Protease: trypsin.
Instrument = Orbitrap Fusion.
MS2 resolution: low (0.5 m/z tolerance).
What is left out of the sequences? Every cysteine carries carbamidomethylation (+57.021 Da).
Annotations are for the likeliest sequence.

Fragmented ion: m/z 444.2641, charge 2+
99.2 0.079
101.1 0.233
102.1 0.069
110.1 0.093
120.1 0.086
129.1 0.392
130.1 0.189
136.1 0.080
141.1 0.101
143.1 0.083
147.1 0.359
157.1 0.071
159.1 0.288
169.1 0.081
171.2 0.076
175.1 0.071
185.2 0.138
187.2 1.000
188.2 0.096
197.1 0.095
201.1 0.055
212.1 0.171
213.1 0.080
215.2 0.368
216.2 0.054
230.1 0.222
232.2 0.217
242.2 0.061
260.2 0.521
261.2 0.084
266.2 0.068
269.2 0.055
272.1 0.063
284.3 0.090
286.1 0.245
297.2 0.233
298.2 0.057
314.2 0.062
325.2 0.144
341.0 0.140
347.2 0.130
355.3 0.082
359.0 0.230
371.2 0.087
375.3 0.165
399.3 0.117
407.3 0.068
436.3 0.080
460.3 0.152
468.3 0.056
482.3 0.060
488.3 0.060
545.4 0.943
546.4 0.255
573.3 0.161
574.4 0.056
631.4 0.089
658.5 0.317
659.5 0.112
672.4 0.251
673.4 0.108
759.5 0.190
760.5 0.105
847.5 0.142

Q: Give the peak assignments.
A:
| m/z | ion |
|---|---|
| 545.4 | y5 |
| 260.2 | y2 |
| 129.1 | b2 |
| 147.1 | y1 |
| 658.5 | y6 |
| 546.4 | y5 13C |
| 101.1 | a2 |
| 230.1 | b3 |
| 759.5 | y7 |
| 212.1 | b3-H2O |
| 375.3 | y3 |
| 325.2 | b4-H2O |
| 659.5 | y6 13C |
| 760.5 | y7 13C |
| 242.2 | y2-H2O |
| 488.3 | y4 |

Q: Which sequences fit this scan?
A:
* GATLGIDLK [confident, 99%]

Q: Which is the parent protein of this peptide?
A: Shikimate kinase (aroK, A9A232), residues 23 to 31.

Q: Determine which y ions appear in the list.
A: y1, y2, y3, y4, y5, y6 and y7.